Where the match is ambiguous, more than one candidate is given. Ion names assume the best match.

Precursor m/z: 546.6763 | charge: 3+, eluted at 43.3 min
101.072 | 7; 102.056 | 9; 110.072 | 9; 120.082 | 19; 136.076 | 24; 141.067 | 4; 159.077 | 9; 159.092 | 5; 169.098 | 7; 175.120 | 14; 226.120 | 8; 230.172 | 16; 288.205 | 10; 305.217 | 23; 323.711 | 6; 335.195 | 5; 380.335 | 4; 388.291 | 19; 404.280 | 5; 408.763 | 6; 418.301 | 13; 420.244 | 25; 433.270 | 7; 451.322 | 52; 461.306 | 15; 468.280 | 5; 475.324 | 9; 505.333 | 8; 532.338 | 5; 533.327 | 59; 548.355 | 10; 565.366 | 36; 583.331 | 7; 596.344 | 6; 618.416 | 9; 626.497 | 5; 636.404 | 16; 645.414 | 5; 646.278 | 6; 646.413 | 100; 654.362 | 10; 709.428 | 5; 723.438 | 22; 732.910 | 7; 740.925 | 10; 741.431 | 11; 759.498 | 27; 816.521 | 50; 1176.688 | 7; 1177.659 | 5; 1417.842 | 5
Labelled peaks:
y1 451.32
y2 565.37
y3 636.40
y4 723.44
b1 420.24
b2 533.33
b3 646.41
b4 759.50
b5 816.52
a2 505.33
a3 618.42
internal-SA-H2O 141.07
internal-SA 159.08
whole tag 305.22
Leading candidate: (+304.21)-DILLGVSANK(+304.21) (prob. 0.99)
Mods: a TMTpro tag on the N-terminus and a TMTpro tag on K10
Molecular formula: C61[13C]14H130N14[15N]4O21
Calculated monoisotopic mass: 1637.0009 Da
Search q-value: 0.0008
Source protein: DLG associated protein 1 (Dlgap1, Q3UVU8)
Protein positions: 8-17
Protein's organism: Mus musculus
Order taken from the database: none

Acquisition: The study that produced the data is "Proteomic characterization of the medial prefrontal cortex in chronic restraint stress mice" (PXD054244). The sample analysed here came from Mus musculus. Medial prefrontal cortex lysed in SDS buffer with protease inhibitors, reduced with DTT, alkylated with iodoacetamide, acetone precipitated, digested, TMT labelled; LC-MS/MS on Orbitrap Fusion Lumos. Sample conditions: material: medial prefrontal cortex. Protease for the digest: trypsin. Measurements were performed with Orbitrap Fusion Lumos as the instrument.